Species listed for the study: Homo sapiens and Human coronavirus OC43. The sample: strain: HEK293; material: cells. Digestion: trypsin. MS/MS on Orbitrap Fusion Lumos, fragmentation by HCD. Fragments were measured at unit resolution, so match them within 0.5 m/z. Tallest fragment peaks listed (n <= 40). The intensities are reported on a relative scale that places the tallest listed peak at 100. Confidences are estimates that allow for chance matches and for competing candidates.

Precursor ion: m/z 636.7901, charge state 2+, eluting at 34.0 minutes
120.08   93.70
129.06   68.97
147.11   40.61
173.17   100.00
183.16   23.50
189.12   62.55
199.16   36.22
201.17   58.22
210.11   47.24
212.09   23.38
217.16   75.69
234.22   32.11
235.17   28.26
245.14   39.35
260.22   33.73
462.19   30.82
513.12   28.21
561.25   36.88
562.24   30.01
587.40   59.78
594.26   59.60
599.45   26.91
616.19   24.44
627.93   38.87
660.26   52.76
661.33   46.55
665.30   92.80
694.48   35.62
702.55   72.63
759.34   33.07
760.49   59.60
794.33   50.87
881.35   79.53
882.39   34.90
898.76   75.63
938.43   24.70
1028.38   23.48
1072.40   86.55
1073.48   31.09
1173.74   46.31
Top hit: EDFSEAGNYLK
Reliability: very high, 99%
PTMs: none | Chemical formula: C56H81N13O21 | Calculated mass: 1271.5670 Da | Intensity explained: 38% | Bond coverage: 7 of 10 | Species: Homo sapiens | Observed mass: 1271.566 Da | Order not fixed by the main ion series: E1-D2, G7-Y9
What each peak is: 120.08 is imm. F | 129.06 is y1-H2O | 147.11 is y1 | 217.16 is a2 | 245.14 is b2 | 260.22 is y2 | 594.26 is y5 | 627.93 is precursor-H2O(2+) | 665.30 is y6 | 794.33 is y7 | 881.35 is y8 | 882.39 is y8 isotope | 1028.38 is y9